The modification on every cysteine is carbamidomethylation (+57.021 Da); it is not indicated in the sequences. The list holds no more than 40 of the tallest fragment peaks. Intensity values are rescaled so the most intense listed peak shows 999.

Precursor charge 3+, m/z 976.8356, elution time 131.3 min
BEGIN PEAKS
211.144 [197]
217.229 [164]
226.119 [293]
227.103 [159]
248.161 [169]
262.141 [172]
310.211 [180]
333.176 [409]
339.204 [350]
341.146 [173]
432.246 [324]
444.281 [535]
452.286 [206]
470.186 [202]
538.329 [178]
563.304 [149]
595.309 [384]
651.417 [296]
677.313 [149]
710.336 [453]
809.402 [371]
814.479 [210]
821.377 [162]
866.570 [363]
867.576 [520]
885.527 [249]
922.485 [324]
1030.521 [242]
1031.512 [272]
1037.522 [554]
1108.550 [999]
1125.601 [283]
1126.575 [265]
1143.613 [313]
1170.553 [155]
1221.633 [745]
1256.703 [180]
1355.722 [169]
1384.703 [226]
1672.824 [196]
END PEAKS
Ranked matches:
1. KAPQILYAGNSISSNYLADLVDYVADK (prob. 0.99)
Modifications: none
Formula: C132H206N32O43
Calculated mass: 2927.4917 Da
Cleavages seen: 17 of 26
Taxon: Streptococcus mutans
Measured neutral mass: 2927.485 Da
Fragment assignments: 262.141 -> y2+ +DK, 333.176 -> y3+ +A, 432.246 -> y4+ +V, 595.309 -> y5+ +Y, 710.336 -> y6+ +D, 809.402 -> y7+ +V, 922.485 -> y8+ +L, 1037.522 -> y9+ +D, 1108.550 -> y10+ +A, 1221.633 -> y11+ +L, 1384.703 -> y12+ +Y, 1672.824 -> y15+ +SSN, 538.329 -> b5+, 651.417 -> b6+ +L, 814.479 -> b7+ +Y, 885.527 -> b8+ +A, 1143.613 -> b11+ +GNS, 1256.703 -> b12+ +I, 1125.601 -> b11-H2O+, 1126.575 -> b11-NH3+, 563.304 -> b11-H2O++, 226.119 -> PQ internal, 339.204 -> PQI internal, 452.286 -> PQIL internal

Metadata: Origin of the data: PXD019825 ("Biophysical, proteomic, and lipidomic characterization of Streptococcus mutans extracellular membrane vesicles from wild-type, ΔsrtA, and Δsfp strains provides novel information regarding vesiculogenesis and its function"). Source organism: Streptococcus mutans serotype C. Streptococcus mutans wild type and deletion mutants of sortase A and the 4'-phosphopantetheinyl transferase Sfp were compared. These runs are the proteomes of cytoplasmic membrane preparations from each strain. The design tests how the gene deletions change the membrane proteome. Conditions of this sample: material: cytoplasmic membrane; medium: Terleckyj defined medium; genotype: sfp deletion. Cleaved with trypsin. Run on Q Exactive HF.